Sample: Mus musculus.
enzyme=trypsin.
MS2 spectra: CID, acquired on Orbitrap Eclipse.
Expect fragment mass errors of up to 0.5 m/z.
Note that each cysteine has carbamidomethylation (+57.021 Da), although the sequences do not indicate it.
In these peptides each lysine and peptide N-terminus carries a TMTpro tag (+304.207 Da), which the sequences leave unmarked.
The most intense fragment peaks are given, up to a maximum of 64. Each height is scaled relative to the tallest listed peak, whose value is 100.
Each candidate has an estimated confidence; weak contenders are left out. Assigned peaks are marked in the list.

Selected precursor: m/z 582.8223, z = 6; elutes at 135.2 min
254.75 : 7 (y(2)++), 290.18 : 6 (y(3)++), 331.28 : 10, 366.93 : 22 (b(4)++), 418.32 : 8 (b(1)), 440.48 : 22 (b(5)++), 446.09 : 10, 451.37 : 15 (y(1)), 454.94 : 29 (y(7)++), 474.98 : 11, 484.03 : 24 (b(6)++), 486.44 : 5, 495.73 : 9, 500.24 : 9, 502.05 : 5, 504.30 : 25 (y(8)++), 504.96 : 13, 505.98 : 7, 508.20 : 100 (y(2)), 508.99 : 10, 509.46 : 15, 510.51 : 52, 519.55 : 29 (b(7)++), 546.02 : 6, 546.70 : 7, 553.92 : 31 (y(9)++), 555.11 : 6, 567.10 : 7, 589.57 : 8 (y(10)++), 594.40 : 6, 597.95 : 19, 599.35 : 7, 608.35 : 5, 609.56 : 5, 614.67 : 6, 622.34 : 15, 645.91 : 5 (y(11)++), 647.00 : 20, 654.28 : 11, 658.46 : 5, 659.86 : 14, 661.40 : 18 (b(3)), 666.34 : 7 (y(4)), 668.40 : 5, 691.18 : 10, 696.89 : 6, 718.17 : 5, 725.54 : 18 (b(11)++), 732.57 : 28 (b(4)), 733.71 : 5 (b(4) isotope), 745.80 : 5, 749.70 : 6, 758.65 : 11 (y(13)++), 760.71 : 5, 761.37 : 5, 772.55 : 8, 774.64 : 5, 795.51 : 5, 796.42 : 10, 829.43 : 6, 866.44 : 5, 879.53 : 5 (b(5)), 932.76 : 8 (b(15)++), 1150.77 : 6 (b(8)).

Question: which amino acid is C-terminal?
Residue: lysine (K).

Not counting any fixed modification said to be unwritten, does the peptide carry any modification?
No, there is none to report.

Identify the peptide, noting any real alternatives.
{"LQDAFSAIGQNADLDLPQIAVVGGQSAGK": 0.99}

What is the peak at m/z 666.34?
m/z 666.34 is assigned as y(4), that is, the last 4 residues (SAGK), charge 1+.

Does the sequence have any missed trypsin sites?
None present.

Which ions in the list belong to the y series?
y1, y2, y3, y4, y7, y8, y9, y10, y11 and y13.